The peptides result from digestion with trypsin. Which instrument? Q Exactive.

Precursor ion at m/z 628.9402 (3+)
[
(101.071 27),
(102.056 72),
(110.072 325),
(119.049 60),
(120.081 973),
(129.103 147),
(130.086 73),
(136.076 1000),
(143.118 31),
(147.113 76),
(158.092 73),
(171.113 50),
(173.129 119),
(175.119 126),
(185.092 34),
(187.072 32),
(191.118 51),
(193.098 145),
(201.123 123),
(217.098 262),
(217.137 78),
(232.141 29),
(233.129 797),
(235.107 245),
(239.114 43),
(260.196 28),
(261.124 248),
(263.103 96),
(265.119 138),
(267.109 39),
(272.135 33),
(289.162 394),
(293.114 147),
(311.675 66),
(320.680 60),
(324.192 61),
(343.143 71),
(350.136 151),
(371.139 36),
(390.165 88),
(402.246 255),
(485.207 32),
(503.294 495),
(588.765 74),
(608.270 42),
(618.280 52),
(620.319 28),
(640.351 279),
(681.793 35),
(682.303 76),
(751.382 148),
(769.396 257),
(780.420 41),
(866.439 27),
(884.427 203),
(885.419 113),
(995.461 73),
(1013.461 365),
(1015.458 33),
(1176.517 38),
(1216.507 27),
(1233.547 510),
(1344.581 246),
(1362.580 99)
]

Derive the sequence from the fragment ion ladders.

The neutral mass calculated from the precursor m/z 628.9402 and charge 3+ is 1883.799 Da.

Beginning at water plus a proton (19.018), read the y ions from the C-terminus:
y1 175.119: +156.101 = R
y2 232.141: +57.022 = G
y3 289.162: +57.021 = G
y4 402.246: +113.084 = L/I
y5 503.294: +101.048 = T
y6 640.351: +137.057 = H
y7 769.396: +129.045 = E
y8 884.427: +115.031 = D
y9 1013.461: +129.034 = E
y10 1176.517: +163.056 = Y
y11 1233.547: +57.030 = G
y12 1362.580: +129.033 = E
Interval from the last y ion to the full peptide (MH+): 522.23 = a gap of unknown composition

What the steps support is [gap 522.23]EGYEDEHTLGGR; they leave the rest open. L is written for L/I.

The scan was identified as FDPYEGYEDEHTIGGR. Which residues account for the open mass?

FDPY accounts for the 522.23 gap (calc. 522.211).
Peptide mass: 1883.796 Da (calculated).

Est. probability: 0.99
Fragment annotation: 102.06 is imm E, 110.07 is imm H, 120.08 is imm F, 136.08 is imm Y, 143.12 is int(IG-CO), 158.09 is y1-NH3+, 171.11 is int(IG), 175.12 is y1+, 187.07 is int(EG), 232.14 is y2+, 233.13 is int(PY-CO), 235.11 is a2+, 239.11 is int(HT), 261.12 is int(PY), 263.10 is b2+, 265.12 is int(YE-CO), 267.11 is int(EH), 272.14 is y3-NH3+, 289.16 is y3+, 293.11 is int(YE), 311.68 is y6-H2O++, 320.68 is y6++, 350.14 is int(YEG), 390.17 is int(PYE), 402.25 is y4+, 503.29 is y5+, 588.77 is y10++, 608.27 is y11-H2O++, 640.35 is y6+, 681.79 is y12++, 751.38 is y7-H2O+, 769.40 is y7+, 884.43 is y8+, 995.46 is y9-H2O+, 1013.46 is y9+, 1176.52 is y10+, 1233.55 is y11+, 1344.58 is y12-H2O+, 1362.58 is y12+